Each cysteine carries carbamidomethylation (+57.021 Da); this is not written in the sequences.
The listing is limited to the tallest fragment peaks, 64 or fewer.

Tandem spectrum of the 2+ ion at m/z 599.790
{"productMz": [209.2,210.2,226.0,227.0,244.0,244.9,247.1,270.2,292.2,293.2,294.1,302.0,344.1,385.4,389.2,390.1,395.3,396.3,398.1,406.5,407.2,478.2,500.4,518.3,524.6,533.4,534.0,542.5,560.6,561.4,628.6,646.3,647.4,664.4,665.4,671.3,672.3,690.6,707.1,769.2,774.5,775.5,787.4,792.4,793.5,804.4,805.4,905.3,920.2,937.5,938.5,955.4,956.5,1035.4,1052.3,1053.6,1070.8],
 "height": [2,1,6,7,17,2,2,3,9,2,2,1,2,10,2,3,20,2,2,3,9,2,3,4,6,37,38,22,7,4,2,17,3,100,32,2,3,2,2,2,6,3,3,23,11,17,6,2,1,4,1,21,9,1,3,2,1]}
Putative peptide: DQYKPGDTFK (99%)
PTMs: none | Calculated monoisotopic mass: 1197.5666 Da | Bond coverage: 6 of 9 | Protein's organism: Bacillus subtilis | Residues whose order the peaks leave open: P5-D7, F9-K10
Annotation: b2-H2O (226.0); b2-NH3 (227.0); b2 (244.0); y2 (294.1); b3-H2O (389.2); b3-NH3 (390.1); y3 (395.3); y3 iso1 (396.3); b3 (407.2); b4-NH3 (518.3); y9-H2O++ (533.4); y9++ (542.5); y6-H2O (646.3); y6 (664.4); y6 iso1 (665.4); b6-H2O (671.3); b6-NH3 (672.3); y7-H2O (774.5); b7-NH3 (787.4); y7 (792.4); y7 iso1 (793.5); b7 (804.4); b7 iso1 (805.4); b8 (905.3); y8-H2O (937.5); y8 (955.4); y8 iso1 (956.5)

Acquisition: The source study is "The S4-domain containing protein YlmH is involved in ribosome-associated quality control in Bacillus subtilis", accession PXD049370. Sample origin: Bacillus subtilis subsp. subtilis str. 168. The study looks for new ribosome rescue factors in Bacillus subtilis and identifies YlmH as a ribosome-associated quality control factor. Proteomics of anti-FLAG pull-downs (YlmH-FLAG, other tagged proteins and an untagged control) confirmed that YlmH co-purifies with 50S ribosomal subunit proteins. FLAG-tagged protein pulled down with anti-FLAG M2 beads from LB-grown cells, SDS-PAGE, in-gel trypsin digestion, C18 cleanup; Easy-nLC 1200, 50 cm C18 column, 60 min gradient, Q Exactive Plus, HCD, label-free. Proteins were subjected to digestion with trypsin. The instrument was Q Exactive Plus. Expect fragment mass errors of up to 0.5 m/z.